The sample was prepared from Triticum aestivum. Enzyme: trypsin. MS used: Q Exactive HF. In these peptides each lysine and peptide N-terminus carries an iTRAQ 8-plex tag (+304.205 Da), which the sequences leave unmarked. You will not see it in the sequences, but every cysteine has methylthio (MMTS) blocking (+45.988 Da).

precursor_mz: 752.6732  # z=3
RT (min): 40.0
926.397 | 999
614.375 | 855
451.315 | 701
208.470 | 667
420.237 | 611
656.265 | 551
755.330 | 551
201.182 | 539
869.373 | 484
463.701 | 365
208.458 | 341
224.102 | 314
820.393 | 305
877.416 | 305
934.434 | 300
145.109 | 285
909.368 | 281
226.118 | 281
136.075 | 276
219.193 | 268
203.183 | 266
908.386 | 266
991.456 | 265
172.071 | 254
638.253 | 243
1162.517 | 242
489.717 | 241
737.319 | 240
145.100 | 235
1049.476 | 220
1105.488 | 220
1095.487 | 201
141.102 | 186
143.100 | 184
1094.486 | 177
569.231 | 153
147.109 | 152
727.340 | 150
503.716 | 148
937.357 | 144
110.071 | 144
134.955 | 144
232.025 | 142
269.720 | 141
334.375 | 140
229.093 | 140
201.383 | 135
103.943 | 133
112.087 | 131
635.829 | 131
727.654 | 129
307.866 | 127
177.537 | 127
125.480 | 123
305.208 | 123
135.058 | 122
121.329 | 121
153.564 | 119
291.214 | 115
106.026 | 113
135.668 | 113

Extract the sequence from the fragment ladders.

A neutral mass of 2254.998 Da follows from the precursor at m/z 752.6732 with charge 3+.

The y-ion series, read from the C-terminus, with a start of 19.018 (water plus a proton):
y1 451.315: +432.297 = K(+304.21)
y2 614.375: +163.060 = Y
y4 820.393: +206.018 = tentatively C(+45.99) + G, order unknown
y5 877.416: +57.023 = G
y6 934.434: +57.018 = G
y7 991.456: +57.022 = G
y ion 1105.488: +114.032 = possibly N, or G + G
y ion 1162.517: +57.029 = G
Final y -> MH+: 1093.49 = an unread stretch

b ions, from the N-terminus, starting at a proton (1.007):
b1 420.237: +419.230 = D with the terminal +304.21
b2 569.231: +148.994 = C(+45.99)
b3 656.265: +87.034 = S
b4 755.330: +99.065 = V
b5 869.373: +114.043 = N
b6 926.397: +57.024 = G
b8 1094.486: +168.089 = tentatively A + P, order unknown

So far the sequence reads DCSVNG<168.089>G<114.032>GGG<206.018>YK, with masses in place of the unread parts.

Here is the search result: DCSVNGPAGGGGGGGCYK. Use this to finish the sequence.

PA weighs 168.090, for the gap of 168.089.
GG weighs 114.043, for the gap of 114.032.
GC(+45.99) weighs 206.018, for the gap of 206.018.
The whole peptide comes to 2255.005 Da, against 2254.998 measured.

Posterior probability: 99%
Fragment annotation: Y immonium at 136.075 | int. NG at 172.071 | int. GPA at 226.118 | int. GGGG at 229.093 | whole tag at 305.208 | b1 at 420.237 | y1 at 451.315 | b2 at 569.231 | y2 at 614.375 | b3-H2O at 638.253 | b3 at 656.265 | a4 at 727.340 | b4-H2O at 737.319 | b4 at 755.330 | y4 at 820.393 | b5 at 869.373 | y5 at 877.416 | b6-H2O at 908.386 | b6-NH3 at 909.368 | b6 at 926.397 | y6 at 934.434 | y7 at 991.456 | b8 at 1094.486 | b8 M+1 at 1095.487 | y9 at 1105.488 | y10 at 1162.517